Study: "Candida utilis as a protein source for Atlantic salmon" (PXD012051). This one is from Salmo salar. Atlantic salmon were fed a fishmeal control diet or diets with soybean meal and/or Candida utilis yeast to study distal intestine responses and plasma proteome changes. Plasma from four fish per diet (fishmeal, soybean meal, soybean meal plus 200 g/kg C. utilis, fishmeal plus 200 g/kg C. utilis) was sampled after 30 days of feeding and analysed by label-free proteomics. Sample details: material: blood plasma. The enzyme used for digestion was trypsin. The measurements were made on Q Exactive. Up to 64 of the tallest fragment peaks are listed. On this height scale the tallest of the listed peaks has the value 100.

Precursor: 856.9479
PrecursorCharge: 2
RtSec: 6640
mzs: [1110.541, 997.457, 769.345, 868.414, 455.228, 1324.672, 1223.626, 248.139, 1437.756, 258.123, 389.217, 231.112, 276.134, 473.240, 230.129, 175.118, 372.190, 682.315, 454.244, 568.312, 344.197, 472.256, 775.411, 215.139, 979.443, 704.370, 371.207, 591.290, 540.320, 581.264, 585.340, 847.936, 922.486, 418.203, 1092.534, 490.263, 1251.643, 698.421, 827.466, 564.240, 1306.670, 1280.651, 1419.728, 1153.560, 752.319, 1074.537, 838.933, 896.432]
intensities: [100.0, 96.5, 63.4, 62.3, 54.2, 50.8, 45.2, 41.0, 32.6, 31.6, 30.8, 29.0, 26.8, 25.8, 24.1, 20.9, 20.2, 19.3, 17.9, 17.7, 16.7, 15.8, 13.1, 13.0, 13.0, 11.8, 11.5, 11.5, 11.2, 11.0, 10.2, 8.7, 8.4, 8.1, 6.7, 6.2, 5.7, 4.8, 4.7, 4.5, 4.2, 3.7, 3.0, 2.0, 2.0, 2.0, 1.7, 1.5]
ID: QFLTLLEVSTYNER
Estimated confidence: very high, 99%
Modified residues: none | Elemental formula: C77H121N19O25 | Share of listed intensity explained: 77% | Cleavages seen: 11 of 13 | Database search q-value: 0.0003
Peak labels: [(175.118, "y1"), (215.139, "int(LT)"), (248.139, "a2"), (258.123, "b2-H2O"), (276.134, "b2"), (371.207, "b3-H2O"), (372.190, "b3-NH3"), (389.217, "b3"), (418.203, "y3"), (472.256, "b4-H2O"), (473.240, "b4-NH3"), (490.263, "b4"), (564.240, "y4-NH3"), (581.264, "y4"), (585.340, "b5-H2O"), (682.315, "y5"), (698.421, "b6-H2O"), (752.319, "y6-NH3"), (769.345, "y6"), (827.466, "b7-H2O"), (847.936, "precursor-H2O(2+)"), (868.414, "y7"), (979.443, "y8-H2O"), (997.457, "y8"), (1092.534, "y9-H2O"), (1110.541, "y9"), (1223.626, "y10"), (1306.670, "y11-H2O"), (1324.672, "y11"), (1437.756, "y12")]